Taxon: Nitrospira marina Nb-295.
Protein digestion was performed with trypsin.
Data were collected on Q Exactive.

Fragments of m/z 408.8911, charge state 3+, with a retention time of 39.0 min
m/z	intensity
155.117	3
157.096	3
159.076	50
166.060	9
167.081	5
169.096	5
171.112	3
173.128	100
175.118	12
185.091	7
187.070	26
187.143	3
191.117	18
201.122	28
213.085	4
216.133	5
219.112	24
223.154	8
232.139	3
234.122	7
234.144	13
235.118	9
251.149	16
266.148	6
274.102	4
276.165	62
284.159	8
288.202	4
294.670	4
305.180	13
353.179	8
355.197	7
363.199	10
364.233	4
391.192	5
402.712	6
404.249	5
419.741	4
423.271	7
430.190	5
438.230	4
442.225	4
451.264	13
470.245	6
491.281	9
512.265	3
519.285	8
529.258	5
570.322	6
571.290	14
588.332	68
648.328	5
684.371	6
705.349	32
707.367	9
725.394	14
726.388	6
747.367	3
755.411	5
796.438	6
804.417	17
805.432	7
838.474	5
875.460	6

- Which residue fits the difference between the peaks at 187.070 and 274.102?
  The difference is 87.032, which corresponds to serine (S), residue mass 87.032.

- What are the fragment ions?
  234.144 (y2 +SK); 305.180 (y3 +A); 404.249 (y4 +V); 491.281 (y5 +S); 588.332 (y6 +P); 294.670 (y6^2); 725.394 (y7 +H); 363.199 (y7^2); 838.474 (y8 +I); 419.741 (y8^2); 187.070 (b2 +GE); 274.102 (b3 +S); 216.133 (y2-H2O); 570.322 (y6-H2O); 159.076 (a2); 266.148 (internal-PSV-H2O); 284.159 (internal-PSV); 355.197 (internal-PSVA); 364.233 (internal-LIH); 442.225 (internal-PSVAS); 451.264 (internal-SLIH)

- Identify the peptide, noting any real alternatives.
  GESLIHPSVASK (high)

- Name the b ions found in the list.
  b2 and b3.

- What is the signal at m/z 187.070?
  m/z 187.070 is assigned as b2, that is, the first 2 residues (GE), charge 1+.